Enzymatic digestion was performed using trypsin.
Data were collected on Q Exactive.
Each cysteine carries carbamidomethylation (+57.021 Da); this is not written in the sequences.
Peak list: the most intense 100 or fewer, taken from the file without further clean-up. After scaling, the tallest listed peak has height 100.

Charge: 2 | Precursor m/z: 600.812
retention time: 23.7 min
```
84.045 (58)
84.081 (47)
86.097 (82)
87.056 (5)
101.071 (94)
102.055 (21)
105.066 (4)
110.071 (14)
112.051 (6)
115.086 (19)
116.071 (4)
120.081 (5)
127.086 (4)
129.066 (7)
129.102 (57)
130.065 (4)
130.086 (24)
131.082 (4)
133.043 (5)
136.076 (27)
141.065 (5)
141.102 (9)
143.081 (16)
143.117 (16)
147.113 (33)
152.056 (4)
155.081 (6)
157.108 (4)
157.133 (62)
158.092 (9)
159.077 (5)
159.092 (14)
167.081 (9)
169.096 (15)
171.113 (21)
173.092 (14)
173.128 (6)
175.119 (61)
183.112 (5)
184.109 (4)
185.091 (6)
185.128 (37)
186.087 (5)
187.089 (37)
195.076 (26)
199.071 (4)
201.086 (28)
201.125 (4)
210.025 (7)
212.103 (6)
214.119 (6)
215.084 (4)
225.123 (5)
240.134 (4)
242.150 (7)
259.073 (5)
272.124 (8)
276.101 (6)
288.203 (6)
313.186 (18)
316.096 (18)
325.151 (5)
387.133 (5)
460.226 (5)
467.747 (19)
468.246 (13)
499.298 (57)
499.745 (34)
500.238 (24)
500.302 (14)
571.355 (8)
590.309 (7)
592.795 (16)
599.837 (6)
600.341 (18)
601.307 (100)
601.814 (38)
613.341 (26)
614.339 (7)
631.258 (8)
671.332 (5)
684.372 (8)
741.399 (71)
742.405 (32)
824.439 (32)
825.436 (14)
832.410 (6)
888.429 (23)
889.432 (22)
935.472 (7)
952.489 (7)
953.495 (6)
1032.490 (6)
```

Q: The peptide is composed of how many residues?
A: It has 11 residues.

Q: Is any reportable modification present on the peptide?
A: Yes. On the peptide: oxidation on M4.

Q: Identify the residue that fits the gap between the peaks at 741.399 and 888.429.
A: The peaks are 147.030 apart, matching methionine (M) with oxidation with residue mass 147.035.

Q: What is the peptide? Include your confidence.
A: ALQM(ox)GANPNIR - 99%

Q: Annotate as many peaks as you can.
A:
ion	m/z
y(1)	175.119
y(2)	288.203
y(4)	499.298
y(5)	613.341
y(6)	684.372
y(7)	741.399
y(8)	888.429
b(2)	185.128
b(3)	313.186
b(4)	460.226
y(1)-H2O	157.108
y(1)-NH3	158.092
y(8)-CH4SO	824.439
y(9)-CH4SO	952.489
y(9)-NH3^2+	500.238
a(2)	157.133
internal-M(ox)GA	276.101
Q-NH3 immonium	84.045
L/I immonium	86.097
N immonium	87.056
Q immonium	101.071
y(4) iso1	500.302
y(5) iso1	614.339
y(7) iso1	742.405
y(8)-CH4SO iso1	825.436
y(8) iso1	889.432
y(9)-CH4SO iso1	953.495